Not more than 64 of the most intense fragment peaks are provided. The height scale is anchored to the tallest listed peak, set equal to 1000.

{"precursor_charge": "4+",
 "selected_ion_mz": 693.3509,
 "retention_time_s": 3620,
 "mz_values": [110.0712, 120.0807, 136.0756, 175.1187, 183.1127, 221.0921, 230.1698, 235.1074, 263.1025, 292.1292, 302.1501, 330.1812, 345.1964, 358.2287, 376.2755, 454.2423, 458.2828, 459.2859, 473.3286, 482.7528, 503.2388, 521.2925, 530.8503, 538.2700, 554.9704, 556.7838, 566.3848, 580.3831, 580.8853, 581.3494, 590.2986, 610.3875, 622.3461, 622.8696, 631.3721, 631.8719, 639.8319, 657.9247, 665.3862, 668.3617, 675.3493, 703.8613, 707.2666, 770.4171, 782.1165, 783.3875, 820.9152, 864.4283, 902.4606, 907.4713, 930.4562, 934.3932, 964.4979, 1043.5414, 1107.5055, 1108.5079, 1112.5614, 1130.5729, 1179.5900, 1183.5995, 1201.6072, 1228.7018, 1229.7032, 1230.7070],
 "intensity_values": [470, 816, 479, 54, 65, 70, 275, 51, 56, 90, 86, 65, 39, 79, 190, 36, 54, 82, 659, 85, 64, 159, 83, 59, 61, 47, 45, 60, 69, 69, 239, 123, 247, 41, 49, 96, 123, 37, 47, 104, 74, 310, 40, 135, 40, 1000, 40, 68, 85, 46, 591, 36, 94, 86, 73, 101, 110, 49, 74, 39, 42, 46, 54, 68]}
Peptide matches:
1. (tmt)-QYFDFLSAYGAVSQGHC(cam)HPK(tmt) [0.99]
PTMs: a TMT 6/10/11-plex tag on the N-terminus, carbamidomethylation on C17 and a TMT 6/10/11-plex tag on K20; Chemical formula: C121[13C]8H186N30[15N]2O34S; Calculated monoisotopic mass: 2769.3739 Da; Precursor mass error: +0.2 ppm; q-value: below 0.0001; Organism: Mus musculus; Order not fixed by the main ion series: S13-Q14
Identified fragments: {"y1": 376.28, "y2": 473.33, "y3": 610.39, "y4": 770.42, "y5": 907.47, "y5++": 454.24, "y6": 964.50, "y6++": 482.75, "y8": 1179.59, "y8++": 590.30, "y9++": 639.83, "y10++": 675.35, "y11++": 703.86, "y13++": 820.92, "y14++": 864.43, "b1": 358.23, "b2": 521.29, "b3": 668.36, "b4": 783.39, "b5": 930.46, "b6": 1043.54, "b7": 1130.57, "b8": 1201.61, "y7-NH3++": 538.27, "b7-H2O": 1112.56, "b8-H2O": 1183.60, "a5": 902.46, "internal-YG": 221.09, "internal-AY": 235.11, "internal-FD": 263.10, "internal-AYG": 292.13, "imm H": 110.07, "imm F": 120.08, "imm Y": 136.08, "cleaved tag": 230.17}

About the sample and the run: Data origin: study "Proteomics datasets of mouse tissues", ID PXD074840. Sample species: Mus musculus. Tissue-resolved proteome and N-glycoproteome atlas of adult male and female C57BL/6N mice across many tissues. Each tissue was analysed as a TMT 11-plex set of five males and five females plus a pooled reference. The proteins underwent trypsin digestion. Fragmentation by HCD; spectra measured on Orbitrap Exploris 240.